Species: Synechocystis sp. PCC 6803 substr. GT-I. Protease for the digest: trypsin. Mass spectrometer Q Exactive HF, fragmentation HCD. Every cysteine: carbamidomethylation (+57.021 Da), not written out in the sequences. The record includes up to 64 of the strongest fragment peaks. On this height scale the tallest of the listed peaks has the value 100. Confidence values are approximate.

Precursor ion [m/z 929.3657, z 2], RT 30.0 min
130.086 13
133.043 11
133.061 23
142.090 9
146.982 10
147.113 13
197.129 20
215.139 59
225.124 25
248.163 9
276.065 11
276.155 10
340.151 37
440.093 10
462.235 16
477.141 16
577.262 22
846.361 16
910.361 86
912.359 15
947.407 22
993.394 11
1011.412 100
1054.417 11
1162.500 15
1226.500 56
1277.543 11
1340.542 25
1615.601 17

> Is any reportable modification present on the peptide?
Yes, this peptide has oxidation on M11.

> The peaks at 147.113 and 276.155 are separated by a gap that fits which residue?
The gap amounts to 129.042; the matching residue is glutamate (E) at residue mass 129.043.

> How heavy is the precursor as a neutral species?
1856.717 Da, calculated as (m/z − 1.00728) × 2.

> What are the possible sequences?
EIDCNSQTGEM[Oxidation]DWEK (prob. 0.99)

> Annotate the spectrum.
147.113 -> y1; 276.155 -> y2; 462.235 -> y3; 577.262 -> y4; 910.361 -> y7; 1011.412 -> y8; 1226.500 -> y10; 1340.542 -> y11; 1615.601 -> y13; 130.086 -> y1-NH3; 846.361 -> y7-CH4SO; 947.407 -> y8-CH4SO; 993.394 -> y8-H2O; 1162.500 -> y10-CH4SO; 225.124 -> b2-H2O; 340.151 -> b3-H2O; 215.139 -> a2; 276.065 -> DC internal; 477.141 -> DCNS internal; 133.043 -> C(cam) immonium

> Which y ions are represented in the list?
y1, y2, y3, y4, y7, y8, y10, y11 and y13.